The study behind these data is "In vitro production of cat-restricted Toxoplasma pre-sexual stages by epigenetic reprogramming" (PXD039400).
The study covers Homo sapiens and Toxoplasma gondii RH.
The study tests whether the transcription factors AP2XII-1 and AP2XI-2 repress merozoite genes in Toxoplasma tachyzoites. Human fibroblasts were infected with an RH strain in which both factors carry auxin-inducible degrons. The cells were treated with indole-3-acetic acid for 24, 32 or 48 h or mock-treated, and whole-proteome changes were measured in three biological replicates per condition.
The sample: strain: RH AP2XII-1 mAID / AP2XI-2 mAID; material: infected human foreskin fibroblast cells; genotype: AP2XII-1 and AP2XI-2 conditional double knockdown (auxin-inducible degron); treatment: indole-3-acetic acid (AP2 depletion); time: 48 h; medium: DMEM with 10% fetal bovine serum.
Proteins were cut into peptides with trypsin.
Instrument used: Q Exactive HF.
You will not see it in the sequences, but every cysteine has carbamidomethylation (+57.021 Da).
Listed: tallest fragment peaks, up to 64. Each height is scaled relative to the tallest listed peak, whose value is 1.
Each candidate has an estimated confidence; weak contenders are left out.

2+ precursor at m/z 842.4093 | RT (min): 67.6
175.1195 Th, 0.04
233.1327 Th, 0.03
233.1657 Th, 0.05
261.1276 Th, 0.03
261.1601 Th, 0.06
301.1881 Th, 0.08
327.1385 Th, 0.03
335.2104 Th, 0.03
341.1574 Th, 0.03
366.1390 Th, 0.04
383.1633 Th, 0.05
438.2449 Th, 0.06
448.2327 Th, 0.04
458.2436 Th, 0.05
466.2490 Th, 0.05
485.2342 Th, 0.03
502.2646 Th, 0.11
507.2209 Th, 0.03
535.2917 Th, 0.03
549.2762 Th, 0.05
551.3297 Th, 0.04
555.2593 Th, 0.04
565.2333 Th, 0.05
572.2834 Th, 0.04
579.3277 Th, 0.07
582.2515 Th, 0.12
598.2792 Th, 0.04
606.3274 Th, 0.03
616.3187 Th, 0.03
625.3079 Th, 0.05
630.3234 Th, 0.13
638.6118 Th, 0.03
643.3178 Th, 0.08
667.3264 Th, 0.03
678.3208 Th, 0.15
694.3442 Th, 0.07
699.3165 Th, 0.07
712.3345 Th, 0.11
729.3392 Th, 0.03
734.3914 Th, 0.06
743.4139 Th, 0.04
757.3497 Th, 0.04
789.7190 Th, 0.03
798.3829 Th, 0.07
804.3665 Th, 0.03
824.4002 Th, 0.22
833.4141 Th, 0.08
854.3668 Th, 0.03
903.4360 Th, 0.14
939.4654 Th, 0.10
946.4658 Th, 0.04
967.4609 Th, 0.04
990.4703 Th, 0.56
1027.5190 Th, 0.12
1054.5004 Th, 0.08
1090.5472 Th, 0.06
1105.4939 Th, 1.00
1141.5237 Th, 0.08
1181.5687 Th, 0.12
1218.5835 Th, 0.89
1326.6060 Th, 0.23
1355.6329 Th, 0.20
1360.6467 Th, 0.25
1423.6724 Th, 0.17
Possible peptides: {"GLASHLDSCLGAPTER": "high"}
Mods: only the fixed ones
Calculated mass: 1682.8046 Da
Error: -0.3 ppm
Share of listed intensity explained: 56%
Backbone bonds with an ion: 10 of 15
Measured neutral mass: 1682.804 Da
Residues the ladder does not order: G1-L2, A3-S4, G11-A12, P13-E15
What each peak is: y1 = 175.1195, a5 = 438.2449, b5-H2O = 448.2327, b5 = 466.2490, y4-NH3 = 485.2342, y4 = 502.2646, a6 = 551.3297, b6 = 579.3277, y6 = 630.3234, y12(2+) = 678.3208, b7 = 694.3442, y7 = 743.4139, y14(2+) = 757.3497, parent-H2O(2+) = 833.4141, y8 = 903.4360, y9 = 990.4703, b10 = 1054.5004, y10 = 1105.4939, y11 = 1218.5835, y12 = 1355.6329
Looks chimeric with: VYPGGASDLNYPYNR [z=2] - y4 = 549.2762, y7 = 939.4654, y9 = 1141.5237, y12 = 1326.6060, y13 = 1423.6724